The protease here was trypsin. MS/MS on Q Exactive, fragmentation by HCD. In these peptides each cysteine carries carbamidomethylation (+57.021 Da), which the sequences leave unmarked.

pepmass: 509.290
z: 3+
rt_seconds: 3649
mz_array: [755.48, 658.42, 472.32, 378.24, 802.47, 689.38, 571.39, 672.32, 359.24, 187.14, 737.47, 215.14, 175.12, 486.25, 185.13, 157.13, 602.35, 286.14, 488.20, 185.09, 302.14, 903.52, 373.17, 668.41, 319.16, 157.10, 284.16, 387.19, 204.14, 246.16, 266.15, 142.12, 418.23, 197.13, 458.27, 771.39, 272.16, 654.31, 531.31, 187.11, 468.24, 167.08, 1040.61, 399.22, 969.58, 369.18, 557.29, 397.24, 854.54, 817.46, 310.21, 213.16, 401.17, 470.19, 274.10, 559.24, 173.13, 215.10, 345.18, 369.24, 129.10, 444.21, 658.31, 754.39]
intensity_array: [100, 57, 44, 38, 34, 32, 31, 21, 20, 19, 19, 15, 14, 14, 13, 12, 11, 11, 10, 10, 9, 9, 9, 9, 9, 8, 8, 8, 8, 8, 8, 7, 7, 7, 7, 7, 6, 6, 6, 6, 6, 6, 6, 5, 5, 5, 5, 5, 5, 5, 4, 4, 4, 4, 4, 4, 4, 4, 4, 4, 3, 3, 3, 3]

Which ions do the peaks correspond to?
{"157.10": "internal PS-CO", "157.13": "a2", "167.08": "internal PS-H2O", "175.12": "y1", "185.09": "internal PS", "185.13": "b2", "187.11": "internal SV", "197.13": "internal VP", "213.16": "internal VI", "215.10": "internal DV", "246.16": "y2", "266.15": "internal VPS-H2O", "272.16": "b3", "274.10": "internal ASD", "284.16": "internal VPS", "286.14": "internal DVA", "302.14": "internal SDV", "359.24": "y3", "369.18": "b4-H2O", "373.17": "internal ASDV", "378.24": "y7++", "387.19": "b4", "397.24": "internal PSVI", "401.17": "internal DVAD", "468.24": "b5-H2O", "472.32": "y4", "486.25": "b5", "557.29": "b6", "571.39": "y5", "654.31": "b7-H2O", "658.42": "y6", "672.32": "b7", "737.47": "y7-H2O", "755.48": "y7", "771.39": "b8", "854.54": "y8", "969.58": "y9", "1040.61": "y10"}

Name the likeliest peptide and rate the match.
LASDVADVPSVIIAR - very strong
Probably mixed in: LTLSALVDGK (2+), giving y2 204.14, b2 215.14, y3 319.16, y4 418.23, y5 531.31, y6 602.35, y7 689.38, y8 802.47, y9 903.52